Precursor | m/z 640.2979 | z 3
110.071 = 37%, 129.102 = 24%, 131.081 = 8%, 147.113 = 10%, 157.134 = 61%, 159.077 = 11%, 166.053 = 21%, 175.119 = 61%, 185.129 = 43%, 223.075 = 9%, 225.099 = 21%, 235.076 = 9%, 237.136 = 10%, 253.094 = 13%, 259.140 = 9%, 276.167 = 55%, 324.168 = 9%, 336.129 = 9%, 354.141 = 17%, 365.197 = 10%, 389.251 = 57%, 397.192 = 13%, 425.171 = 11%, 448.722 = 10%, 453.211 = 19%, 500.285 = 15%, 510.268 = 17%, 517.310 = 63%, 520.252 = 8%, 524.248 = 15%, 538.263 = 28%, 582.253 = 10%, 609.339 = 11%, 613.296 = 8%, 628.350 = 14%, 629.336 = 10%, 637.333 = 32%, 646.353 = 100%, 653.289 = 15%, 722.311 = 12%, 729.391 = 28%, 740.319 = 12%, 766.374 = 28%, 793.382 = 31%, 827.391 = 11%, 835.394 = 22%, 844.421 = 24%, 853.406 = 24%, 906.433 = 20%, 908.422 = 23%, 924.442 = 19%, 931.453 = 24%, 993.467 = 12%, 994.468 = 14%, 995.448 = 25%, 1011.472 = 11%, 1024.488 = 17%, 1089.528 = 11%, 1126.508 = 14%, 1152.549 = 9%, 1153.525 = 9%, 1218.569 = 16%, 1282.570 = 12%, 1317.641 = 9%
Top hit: LAESHVESASN(+0.98)M(+15.99)EQLTR, 99%
Modified residues: deamidation on N11 and oxidation on M12; Elemental formula: C77H127N23O32S; Mass error: -1.0 ppm; Share of listed intensity explained: 79%; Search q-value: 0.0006; Protein: Laminin subunit gamma-2 (LAMC2, Q13753); Observed mass: 1917.872 Da; Order not shown by the fragments: L1-A2, E3-H5
Fragment assignments: immonium H (110.071) | int. SA-CO (131.081) | a2 (157.134) | int. SA (159.077) | y1 (175.119) | b2 (185.129) | int. SH (225.099) | int. HV (237.136) | y2-NH3 (259.140) | y2 (276.167) | int. SHV (324.168) | int. ESH-H2O (336.129) | int. ESH (354.141) | y3 (389.251) | int. ESHV (453.211) | y4-NH3 (500.285) | a5 (510.268) | y4 (517.310) | b5-H2O (520.252) | b5 (538.263) | a6 (609.339) | b6 (637.333) | y5 (646.353) | y6-CH4SO (729.391) | b7 (766.374) | y6 (793.382) | b8-H2O (835.394) | y7-CH4SO (844.421) | b8 (853.406) | b9-H2O (906.433) | y7 (908.422) | b9 (924.442) | y8-CH4SO (931.453) | b10-H2O (993.467) | b10-H2O M+1 (994.468) | y8 (995.448) | b10 (1011.472) | b11 (1126.508) | y10 (1153.525) | y11-CH4SO (1218.569) | y11 (1282.570)

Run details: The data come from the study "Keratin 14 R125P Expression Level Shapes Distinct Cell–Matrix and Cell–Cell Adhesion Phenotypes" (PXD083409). The sample material stems from Homo sapiens. Conditions of this sample: material: integrin adhesion complexes from keratinocytes; time: 72 h culture; extract: DTBP-crosslinked integrin adhesion complex isolation, in-gel trypsin digestion. Enzyme used for proteolysis: trypsin. Analysis was carried out on Q Exactive HF.